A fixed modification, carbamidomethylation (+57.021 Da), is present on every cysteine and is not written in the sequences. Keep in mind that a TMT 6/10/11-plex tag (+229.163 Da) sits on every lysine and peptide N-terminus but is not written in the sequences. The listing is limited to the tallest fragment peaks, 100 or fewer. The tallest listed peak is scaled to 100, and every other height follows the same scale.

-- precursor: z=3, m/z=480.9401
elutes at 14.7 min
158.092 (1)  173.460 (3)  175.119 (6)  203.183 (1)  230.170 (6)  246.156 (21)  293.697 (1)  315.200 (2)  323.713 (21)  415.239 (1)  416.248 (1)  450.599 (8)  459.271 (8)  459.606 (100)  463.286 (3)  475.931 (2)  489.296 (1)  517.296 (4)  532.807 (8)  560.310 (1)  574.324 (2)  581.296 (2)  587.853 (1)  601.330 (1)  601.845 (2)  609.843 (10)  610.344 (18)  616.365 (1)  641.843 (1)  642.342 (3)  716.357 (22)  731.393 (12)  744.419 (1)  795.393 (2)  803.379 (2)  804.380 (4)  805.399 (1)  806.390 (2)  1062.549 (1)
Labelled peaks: 158.092 = y1-NH3 | 175.119 = y1 | 230.170 = whole tag | 315.200 = y3-NH3²⁺ | 323.713 = y3²⁺ | 459.606 = parent-CH4SO³⁺ | 517.296 = b3-CH4SO | 532.807 = y7²⁺ | 581.296 = b3 | 616.365 = b4-CH4SO | 731.393 = b5-CH4SO | 744.419 = y4-NH3 | 795.393 = b5
Match: M[Oxidation]GFVDNKR
Confidence in the match: 90%
Alternative assignments: none in contention
Formula: C57[13C]8H107N15[15N]2O17S | Monoisotopic mass: 1439.7961 Da | Error: +1.7 ppm | Backbone bonds with an ion: 4 of 7 | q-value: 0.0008 | Organism: Homo sapiens | Neutral mass: 1439.798 Da | Order not shown by the fragments: G2-F3, V4-D5, N6-K7

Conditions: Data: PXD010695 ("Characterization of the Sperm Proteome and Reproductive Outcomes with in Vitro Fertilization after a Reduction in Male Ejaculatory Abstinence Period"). Organism of origin: Homo sapiens. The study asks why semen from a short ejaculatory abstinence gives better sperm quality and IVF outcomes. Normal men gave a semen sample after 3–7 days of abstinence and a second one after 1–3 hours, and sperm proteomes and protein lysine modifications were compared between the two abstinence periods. Cleavage enzyme: trypsin. Mass spectrometer: Orbitrap Fusion. Fragmentation method: HCD.